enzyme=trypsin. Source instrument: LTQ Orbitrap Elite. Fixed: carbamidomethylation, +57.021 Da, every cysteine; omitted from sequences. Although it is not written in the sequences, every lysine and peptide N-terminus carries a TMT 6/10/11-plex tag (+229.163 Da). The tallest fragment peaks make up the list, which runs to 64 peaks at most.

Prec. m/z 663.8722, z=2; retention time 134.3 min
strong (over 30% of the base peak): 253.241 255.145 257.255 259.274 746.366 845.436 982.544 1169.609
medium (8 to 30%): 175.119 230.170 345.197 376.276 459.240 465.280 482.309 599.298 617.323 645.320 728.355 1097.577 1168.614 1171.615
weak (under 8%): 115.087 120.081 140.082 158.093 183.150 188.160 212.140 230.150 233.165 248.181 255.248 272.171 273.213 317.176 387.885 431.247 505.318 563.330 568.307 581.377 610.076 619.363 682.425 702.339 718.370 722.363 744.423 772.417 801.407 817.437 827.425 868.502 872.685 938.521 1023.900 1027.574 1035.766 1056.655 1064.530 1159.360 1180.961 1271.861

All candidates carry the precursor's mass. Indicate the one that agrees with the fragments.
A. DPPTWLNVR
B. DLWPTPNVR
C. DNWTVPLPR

Option C, DNWTVPLPR.

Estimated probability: 99%
Fragment assignments: 255.15 [y2-17]; 746.37 [b4]; 845.44 [b5]; 982.54 [y8]; 230.17 [cleaved tag]; 482.31 [y4]; 645.32 [b3]; 728.36 [b4-18]; 617.32 [a3]; 345.20 [b1]; 459.24 [b2]; 465.28 [y4-17]; 175.12 [y1]; 272.17 [y2]; 817.44 [a5]; 827.43 [b5-18]; 581.38 [y5]; 868.50 [y7]; 682.43 [y6]; 431.25 [a2]; 158.09 [y1-17]; 718.37 [a4]